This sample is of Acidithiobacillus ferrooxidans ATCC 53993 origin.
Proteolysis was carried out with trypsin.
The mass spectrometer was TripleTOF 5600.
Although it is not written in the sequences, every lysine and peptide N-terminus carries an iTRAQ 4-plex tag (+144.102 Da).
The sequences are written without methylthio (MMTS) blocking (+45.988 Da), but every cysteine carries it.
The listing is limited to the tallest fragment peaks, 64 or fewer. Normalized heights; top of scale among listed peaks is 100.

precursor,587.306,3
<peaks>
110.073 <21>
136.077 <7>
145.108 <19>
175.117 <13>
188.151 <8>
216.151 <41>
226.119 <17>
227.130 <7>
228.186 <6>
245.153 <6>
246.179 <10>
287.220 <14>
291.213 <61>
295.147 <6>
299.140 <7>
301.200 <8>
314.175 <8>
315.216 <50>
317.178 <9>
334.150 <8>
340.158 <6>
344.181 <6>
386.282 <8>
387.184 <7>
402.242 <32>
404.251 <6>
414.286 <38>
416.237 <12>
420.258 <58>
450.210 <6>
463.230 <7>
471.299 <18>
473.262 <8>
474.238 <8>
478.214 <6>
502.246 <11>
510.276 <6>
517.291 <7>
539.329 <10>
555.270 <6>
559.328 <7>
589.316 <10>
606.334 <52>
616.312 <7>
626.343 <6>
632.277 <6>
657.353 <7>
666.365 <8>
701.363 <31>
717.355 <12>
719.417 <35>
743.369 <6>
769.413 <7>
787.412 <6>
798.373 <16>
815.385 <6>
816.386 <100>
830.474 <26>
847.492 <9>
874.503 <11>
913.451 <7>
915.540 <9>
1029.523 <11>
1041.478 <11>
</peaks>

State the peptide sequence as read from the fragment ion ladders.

The precursor at m/z 587.306, charge 3+, has a neutral mass of 1758.896 Da.

y series, read from the C-terminus, beginning at water plus a proton (19.018):
y1 291.213: +272.195 = K(+144.10)
y2 420.258: +129.045 = E
y3 606.334: +186.076 = W
y4 719.417: +113.083 = L/I
y5 847.492: +128.075 = Q
Last y -> MH+ (whole peptide): 912.41 = residues not identified by this step

b series, N-terminal residue first, counted from a proton (1.007):
b2 315.216: +314.209 = a mass that would fit A + V, or G + L/I, after taking off the terminal +144.10
b3 414.286: +99.070 = V
b4 471.299: +57.013 = G
b6 701.363: +230.064 = a gap consistent with D + D
b7 816.386: +115.023 = D
b8 913.451: +97.065 = P

Reading, N- to C-terminus: (314.209 Da)VG(230.064 Da)DPQLWEK (unresolved stretches are given as masses). Mass does not tell L from I, so L stands for either.

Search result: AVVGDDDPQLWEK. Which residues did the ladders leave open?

314.209 = (itraq4)-AV (calculated 314.208)
230.064 = DD (calculated 230.054)
The whole peptide comes to 1758.903 Da, against 1758.896 measured.

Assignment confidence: near certain
Peak annotations: 291.213 (y1), 420.258 (y2), 606.334 (y3), 719.417 (y4), 847.492 (y5), 315.216 (b2), 414.286 (b3), 471.299 (b4), 701.363 (b6), 816.386 (b7), 913.451 (b8), 1041.478 (b9), 402.242 (y2-H2O), 589.316 (y3-NH3), 798.373 (b7-H2O), 188.151 (a1), 287.220 (a2), 386.282 (a3), 226.119 (int. PQ), 145.108 (whole tag)